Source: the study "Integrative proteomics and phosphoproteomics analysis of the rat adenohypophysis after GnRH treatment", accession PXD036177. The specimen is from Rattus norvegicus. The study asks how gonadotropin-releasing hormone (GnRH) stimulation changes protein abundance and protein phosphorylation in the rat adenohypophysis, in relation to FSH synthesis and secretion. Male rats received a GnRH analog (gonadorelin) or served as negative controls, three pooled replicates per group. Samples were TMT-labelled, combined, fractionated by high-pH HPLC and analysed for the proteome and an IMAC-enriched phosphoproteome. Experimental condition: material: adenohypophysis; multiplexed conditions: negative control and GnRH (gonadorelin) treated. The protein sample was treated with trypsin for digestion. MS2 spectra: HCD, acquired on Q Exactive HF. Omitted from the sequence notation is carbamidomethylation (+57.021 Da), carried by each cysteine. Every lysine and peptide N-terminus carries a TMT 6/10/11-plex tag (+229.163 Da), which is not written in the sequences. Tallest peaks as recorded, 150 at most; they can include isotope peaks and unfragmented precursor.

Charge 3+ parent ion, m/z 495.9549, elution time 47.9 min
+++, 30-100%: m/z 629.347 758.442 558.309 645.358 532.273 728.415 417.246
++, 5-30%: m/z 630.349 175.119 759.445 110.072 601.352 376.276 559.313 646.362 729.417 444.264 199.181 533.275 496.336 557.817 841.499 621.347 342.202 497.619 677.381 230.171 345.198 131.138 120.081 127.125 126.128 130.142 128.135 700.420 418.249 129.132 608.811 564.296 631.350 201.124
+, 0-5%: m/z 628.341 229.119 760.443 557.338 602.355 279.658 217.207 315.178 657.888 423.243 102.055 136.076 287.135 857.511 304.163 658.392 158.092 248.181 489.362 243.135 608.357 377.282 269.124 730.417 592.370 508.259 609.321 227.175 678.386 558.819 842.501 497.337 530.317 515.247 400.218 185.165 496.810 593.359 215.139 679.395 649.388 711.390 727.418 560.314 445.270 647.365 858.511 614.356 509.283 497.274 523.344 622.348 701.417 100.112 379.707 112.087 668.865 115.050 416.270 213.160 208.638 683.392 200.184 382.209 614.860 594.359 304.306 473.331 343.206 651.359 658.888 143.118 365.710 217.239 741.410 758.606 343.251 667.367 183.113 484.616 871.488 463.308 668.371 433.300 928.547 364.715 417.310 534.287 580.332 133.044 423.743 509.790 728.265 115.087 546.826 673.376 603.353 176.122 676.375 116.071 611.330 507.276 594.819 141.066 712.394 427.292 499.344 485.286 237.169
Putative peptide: DVNAVLIDLER (99%)
Mods: only the fixed ones; Calculated mass: 1484.8401 Da; Explained intensity: 74%; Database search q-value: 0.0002; From protein: Double-stranded RNA-specific adenosine deaminase (Adar, P55266); Organism: Rattus norvegicus; Precursor neutral mass: 1484.843 Da; Order not shown by the fragments: none
Peak labels: 102.055 is imm(E); 112.087 is imm(R-NH3); 126.128 is tag reporter; 127.125 is tag reporter; 128.135 is tag reporter; 129.132 is tag reporter; 130.142 is tag reporter; 131.138 is tag reporter; 158.092 is y1-NH3; 175.119 is y1; 176.122 is y1 13C; 185.165 is internal-VL-CO; 199.181 is internal-LI-CO; 200.184 is internal-LI-CO 13C; 201.124 is internal-ID-CO; 213.160 is internal-VL; 215.139 is internal-LE-CO; 227.175 is internal-LI; 229.119 is internal-ID; 230.171 is cleaved tag; 243.135 is internal-LE; 287.135 is y2-NH3; 304.163 is y2; 342.202 is internal-LID; 343.206 is internal-LID 13C; 345.198 is b1; 400.218 is y3-NH3; 416.270 is a2; 417.246 is y3; 418.249 is y3 13C; 444.264 is b2; 445.270 is b2 13C; 515.247 is y4-NH3; 530.317 is a3; 532.273 is y4; 533.275 is y4 13C; 558.309 is b3; 559.313 is b3 13C; 560.314 is b3 13C2; 601.352 is a4; 602.355 is a4 13C; 603.353 is a4 13C2; 611.330 is b4-H2O; 629.347 is b4; 630.349 is b4 13C; 631.350 is b4 13C2; 645.358 is y5; 646.362 is y5 13C; 647.365 is y5 13C2; 700.420 is a5; 701.417 is a5 13C; 711.390 is b5-NH3; 712.394 is b5-NH3 13C; 728.415 is b5; 729.417 is b5 13C; 730.417 is b5 13C2; 741.410 is y6-NH3; 758.442 is y6; 759.445 is y6 13C; 760.443 is y6 13C2; 841.499 is b6; 842.501 is b6 13C; 857.511 is y7; 858.511 is y7 13C; 928.547 is y8